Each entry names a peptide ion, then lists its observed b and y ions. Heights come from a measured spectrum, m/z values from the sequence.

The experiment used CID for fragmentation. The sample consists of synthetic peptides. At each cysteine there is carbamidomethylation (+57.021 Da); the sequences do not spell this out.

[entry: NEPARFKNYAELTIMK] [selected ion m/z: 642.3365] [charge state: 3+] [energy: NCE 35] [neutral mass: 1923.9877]
(244.093 40) b2
(278.153 10) y2
(479.249 20) b8(2+)
(492.285 10) y4
(560.780 10) b9(2+)
(568.284 10) b5
(596.299 10) b10(2+)
(605.369 30) y5
(717.362 10) b12(2+)
(734.412 50) y6
(805.449 70) y7
(824.428 20) b14(2+)
(841.458 1000) y14(2+)
(843.447 50) b7
(889.948 30) b15(2+)
(905.980 20) y15(2+)
(968.512 40) y8
(1082.555 20) y9
END

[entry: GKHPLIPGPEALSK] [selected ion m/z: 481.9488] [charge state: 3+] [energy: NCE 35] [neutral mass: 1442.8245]
(267.163 20) b5(2+)
(323.183 80) b3
(323.705 300) b6(2+)
(372.232 40) b7(2+)
(399.721 1000) y8(2+)
(400.742 380) b8(2+)
(418.266 30) y4
(449.269 10) b9(2+)
(456.263 100) y9(2+)
(533.319 100) b5
(549.309 10) b11(2+)
(561.332 30) y11(2+)
(629.861 60) y12(2+)
(644.361 70) y6
(646.404 460) b6
(649.367 20) b13(2+)
(701.383 70) y7
(798.436 320) y8
(800.478 40) b8
END

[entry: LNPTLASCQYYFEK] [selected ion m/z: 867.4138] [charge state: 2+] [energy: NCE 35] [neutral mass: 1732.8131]
(423.224 500) y3
(539.319 333) b5
(586.287 667) y4
(610.356 500) b6
(749.350 167) y5
(1037.440 333) y7
(1124.472 1000) y8
(1195.509 1000) y9
(1311.604 167) b11
END

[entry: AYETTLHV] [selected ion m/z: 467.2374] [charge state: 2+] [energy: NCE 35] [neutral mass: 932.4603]
(235.108 480) b2
(255.145 80) y2
(350.187 20) y6(2+)
(364.150 140) b3
(368.229 100) y3
(408.698 120) b7(2+)
(431.719 90) y7(2+)
(566.246 40) b5
(570.325 450) y5
(679.330 20) b6
(699.367 1000) y6
(816.389 100) b7
(862.430 10) y7
END

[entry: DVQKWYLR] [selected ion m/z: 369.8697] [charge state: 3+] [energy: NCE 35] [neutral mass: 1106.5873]
(175.119 50) y1
(215.103 290) b2
(226.137 30) y3(2+)
(236.132 10) b4(2+)
(288.203 160) y2
(319.176 30) y4(2+)
(329.171 70) b5(2+)
(343.161 40) b3
(383.224 160) y5(2+)
(410.703 20) b6(2+)
(447.253 1000) y6(2+)
(451.266 150) y3
(467.245 30) b7(2+)
(471.256 20) b4
(496.787 30) y7(2+)
(637.346 20) y4
(657.336 20) b5
END

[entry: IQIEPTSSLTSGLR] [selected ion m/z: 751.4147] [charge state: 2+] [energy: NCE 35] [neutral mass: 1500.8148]
(242.150 140) b2
(288.203 30) y2
(345.224 190) y3
(355.234 40) b3
(432.257 410) y4
(484.277 240) b4
(509.780 40) y10(2+)
(533.304 950) y5
(574.301 20) y11(2+)
(581.329 20) b5
(630.843 30) y12(2+)
(646.388 420) y6
(694.873 40) y13(2+)
(733.420 1000) y7
(769.409 120) b7
(820.452 10) y8
(856.441 170) b8
(969.525 540) b9
(1018.553 30) y10
(1070.573 290) b10
(1157.605 110) b11
(1214.626 30) b12
(1260.679 20) y12
(1327.710 340) b13
END

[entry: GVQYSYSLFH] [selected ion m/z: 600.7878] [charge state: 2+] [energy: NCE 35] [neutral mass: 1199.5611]
(285.156 456) b3
(303.145 175) y2
(377.182 35) y6(2+)
(416.229 246) y3
(448.219 193) b4
(458.714 18) y7(2+)
(503.261 527) y4
(535.251 368) b5
(572.277 175) y9(2+)
(666.325 579) y5
(698.314 211) b6
(753.357 579) y6
(785.346 175) b7
(898.430 123) b8
(916.420 1000) y7
(1044.479 140) y8
(1045.499 88) b9
END

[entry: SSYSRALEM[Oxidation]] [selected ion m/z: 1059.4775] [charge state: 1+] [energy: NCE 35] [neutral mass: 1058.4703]
(581.268 100) b5
(635.318 40) y5
(652.305 30) b6
(765.389 80) b7
(885.413 20) y7
(894.432 1000) b8
END

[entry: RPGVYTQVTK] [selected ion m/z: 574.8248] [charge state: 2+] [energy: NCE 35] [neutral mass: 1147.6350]
(248.160 300) y2
(254.161 70) b2
(311.183 10) b3
(337.685 40) b6(2+)
(347.229 100) y3
(401.714 110) b7(2+)
(410.251 100) b4
(419.737 20) y7(2+)
(451.248 170) b8(2+)
(475.287 30) y4
(496.774 50) y9(2+)
(501.772 320) b9(2+)
(674.362 110) b6
(739.398 60) y6
(802.421 620) b7
(895.488 60) y8
(901.489 1000) b8
(992.541 230) y9
(1002.537 530) b9
END

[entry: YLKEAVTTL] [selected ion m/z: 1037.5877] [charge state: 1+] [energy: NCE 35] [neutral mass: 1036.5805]
(334.197 10) y3
(405.250 30) b3
(504.303 20) y5
(534.292 160) b4
(605.329 170) b5
(633.345 30) y6
(704.398 1000) b6
(761.440 200) y7
(805.445 670) b7
(906.493 860) b8
END